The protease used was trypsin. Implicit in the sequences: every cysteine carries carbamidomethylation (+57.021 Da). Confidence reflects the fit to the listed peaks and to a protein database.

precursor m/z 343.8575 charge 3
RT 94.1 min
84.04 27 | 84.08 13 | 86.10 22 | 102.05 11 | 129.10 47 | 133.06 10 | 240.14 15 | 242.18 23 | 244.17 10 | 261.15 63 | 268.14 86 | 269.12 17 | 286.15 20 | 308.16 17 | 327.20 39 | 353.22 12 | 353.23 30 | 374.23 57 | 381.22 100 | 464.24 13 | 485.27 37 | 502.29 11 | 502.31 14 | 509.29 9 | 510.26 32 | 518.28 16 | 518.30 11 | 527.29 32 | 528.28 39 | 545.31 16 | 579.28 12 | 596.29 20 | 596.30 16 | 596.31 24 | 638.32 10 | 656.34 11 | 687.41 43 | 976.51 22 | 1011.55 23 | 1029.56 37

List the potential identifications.
ERLEQLKN
Assignment confidence: very likely
Runners-up: -

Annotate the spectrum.
b3-H2O 381.22, b2-H2O 268.14, y3 374.23, b4 528.28, y4-NH3 485.27, precursor 1029.56, int RLEQ 527.29, b4-H2O 510.26, immonium E-H2O 84.04, immonium L/I 86.10, b2 286.15, b2-NH3 269.12, y4 502.31, a1 102.05, b5 656.34, y1 133.06, b5-H2O 638.32

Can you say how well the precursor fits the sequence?
By calculation the m/z is 343.8611, which means an error of -10.5 ppm.

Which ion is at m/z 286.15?
For m/z 286.15, the assignment is b2: the first 2 residues (ER), charge 1+.

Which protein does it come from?
Flagellar motor switch protein FliN (BB432_02670, A0AAX0RJ65, Helicobacter pylori), residues 280 to 287; number of other genes with the same peptide: 16.